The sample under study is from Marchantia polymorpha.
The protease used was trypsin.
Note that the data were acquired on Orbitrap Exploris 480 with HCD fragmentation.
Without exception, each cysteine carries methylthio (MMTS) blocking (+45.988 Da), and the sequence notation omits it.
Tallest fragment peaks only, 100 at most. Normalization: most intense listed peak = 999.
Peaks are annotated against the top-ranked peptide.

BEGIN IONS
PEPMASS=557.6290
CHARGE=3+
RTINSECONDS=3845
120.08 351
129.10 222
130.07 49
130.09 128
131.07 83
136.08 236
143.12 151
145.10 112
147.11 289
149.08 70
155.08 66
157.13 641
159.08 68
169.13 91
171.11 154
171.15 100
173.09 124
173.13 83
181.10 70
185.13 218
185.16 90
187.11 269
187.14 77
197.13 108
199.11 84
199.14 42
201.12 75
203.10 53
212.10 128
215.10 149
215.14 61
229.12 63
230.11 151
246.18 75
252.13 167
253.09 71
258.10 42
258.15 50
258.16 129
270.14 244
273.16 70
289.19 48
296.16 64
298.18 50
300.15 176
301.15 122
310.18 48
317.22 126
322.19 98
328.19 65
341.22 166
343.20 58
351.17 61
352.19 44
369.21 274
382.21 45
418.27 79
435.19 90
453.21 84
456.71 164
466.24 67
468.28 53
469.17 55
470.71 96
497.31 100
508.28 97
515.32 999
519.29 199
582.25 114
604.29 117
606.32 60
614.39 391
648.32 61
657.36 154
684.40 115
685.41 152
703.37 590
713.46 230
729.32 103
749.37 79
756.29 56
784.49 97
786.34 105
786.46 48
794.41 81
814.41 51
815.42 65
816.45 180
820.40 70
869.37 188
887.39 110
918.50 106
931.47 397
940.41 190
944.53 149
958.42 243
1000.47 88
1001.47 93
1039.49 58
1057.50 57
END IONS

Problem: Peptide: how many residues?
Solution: The peptide is 16 residues long.

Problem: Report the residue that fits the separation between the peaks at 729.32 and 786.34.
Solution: The step is 57.02; glycine (G) has residue mass 57.02 and matches it.

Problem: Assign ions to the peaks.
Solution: 147.11: y1 +K, 246.18: y2 +V, 317.22: y3 +A, 418.27: y4 +T, 515.32: y5 +P, 258.16: y5^2, 614.39: y6 +V, 713.46: y7 +V, 784.49: y8 +A, 201.12: b2 +LS, 453.21: b4 +HD, 582.25: b5 +E, 729.32: b6 +F, 786.34: b7 +G, 887.39: b8 +T, 958.42: b9 +A, 1057.50: b10 +V, 129.10: y1-H2O, 130.09: y1-NH3, 497.31: y5-H2O, 869.37: b8-H2O, 940.41: b9-H2O, 470.71: b9-H2O^2, 1039.49: b10-H2O, 173.13: a2, 212.10: int GTA-H2O, 230.11: int GTA, 252.13: int PTA-H2O, 270.14: int PTA, 298.18: int VPT, 369.21: int VPTA, 469.17: int SHDE, 120.08: immonium F

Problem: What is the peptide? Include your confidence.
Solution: {"LSHDEFGTAVVPTAVK": "99%"}
Probably co-isolated: AIDLVDEAAAK [z=2] - 185.13: b2, 289.19: y3, 300.15: b3, 604.29: y6, 931.47: y9